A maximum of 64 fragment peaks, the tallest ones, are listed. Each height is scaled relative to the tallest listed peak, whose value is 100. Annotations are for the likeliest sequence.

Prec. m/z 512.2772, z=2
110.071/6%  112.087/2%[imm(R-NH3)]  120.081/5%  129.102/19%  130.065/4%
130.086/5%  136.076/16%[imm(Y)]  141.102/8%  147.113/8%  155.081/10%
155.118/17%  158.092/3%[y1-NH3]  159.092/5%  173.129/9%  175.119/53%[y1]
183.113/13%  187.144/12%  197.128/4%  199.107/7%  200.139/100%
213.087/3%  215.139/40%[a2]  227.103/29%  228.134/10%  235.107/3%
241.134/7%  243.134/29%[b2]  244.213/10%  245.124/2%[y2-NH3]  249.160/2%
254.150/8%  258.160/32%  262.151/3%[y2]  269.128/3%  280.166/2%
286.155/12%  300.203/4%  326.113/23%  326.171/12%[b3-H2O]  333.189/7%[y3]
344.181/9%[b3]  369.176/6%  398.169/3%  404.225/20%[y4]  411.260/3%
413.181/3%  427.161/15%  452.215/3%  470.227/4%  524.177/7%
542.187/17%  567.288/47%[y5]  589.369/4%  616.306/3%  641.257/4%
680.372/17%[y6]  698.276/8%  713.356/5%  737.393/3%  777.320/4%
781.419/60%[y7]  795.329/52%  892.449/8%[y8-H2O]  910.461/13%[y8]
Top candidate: LETLYAASR (0.99)
Modified residues: none; Calculated monoisotopic mass: 1022.5397 Da; Precursor mass error: +0.2 ppm; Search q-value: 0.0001; Taxon: Entamoeba histolytica; Measured neutral mass: 1022.540 Da

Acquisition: The analysed material came from Entamoeba histolytica HM-1:IMSS. Sample conditions: strain: HM-1:IMSS; material: trophozoites; genotype: HA-EhRacM overexpression; treatment: DSP crosslinking; medium: BIS medium; extract: anti-HA co-immunoprecipitation eluate. Proteins were cut into peptides with trypsin. MS instrument: Orbitrap Fusion Lumos.